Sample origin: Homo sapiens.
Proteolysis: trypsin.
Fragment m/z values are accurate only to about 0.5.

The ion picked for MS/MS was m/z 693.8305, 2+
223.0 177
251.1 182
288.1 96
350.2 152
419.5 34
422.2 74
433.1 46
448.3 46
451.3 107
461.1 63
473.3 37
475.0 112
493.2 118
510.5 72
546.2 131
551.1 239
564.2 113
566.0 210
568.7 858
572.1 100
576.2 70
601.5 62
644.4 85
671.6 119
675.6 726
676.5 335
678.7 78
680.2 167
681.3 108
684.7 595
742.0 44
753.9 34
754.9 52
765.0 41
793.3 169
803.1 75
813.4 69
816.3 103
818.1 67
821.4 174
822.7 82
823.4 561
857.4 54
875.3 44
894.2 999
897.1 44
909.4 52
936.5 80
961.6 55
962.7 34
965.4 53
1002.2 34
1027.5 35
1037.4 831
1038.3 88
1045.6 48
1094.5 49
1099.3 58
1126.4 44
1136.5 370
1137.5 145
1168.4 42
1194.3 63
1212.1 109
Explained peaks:
894.2 → y7
568.7 → y9^2
1037.4 → y8
684.7 → parent-H2O^2
823.4 → y6
1136.5 → y9
251.1 → b2
223.0 → a2
821.4 → b7
350.2 → b3
1137.5 → y9+i
546.2 → b5-H2O
493.2 → b4
564.2 → b5
451.3 → y3
288.1 → y2
1038.3 → y8+i
936.5 → b8
First choice: SYVE(+14.02)AQEDYLR - high
Elemental formula: C61H91N15O22
Calculated mass: 1385.6463 Da
Precursor error: +0.1 ppm
Share of listed intensity explained: 57%
Bonds covered: 7 of 10
Protein: Nuclear receptor corepressor 2 (NCOR2, Q9Y618)
Organism: Homo sapiens
Measured neutral mass: 1385.646 Da
Residues the ladder does not order: S1-Y2, Q6-E7, L10-R11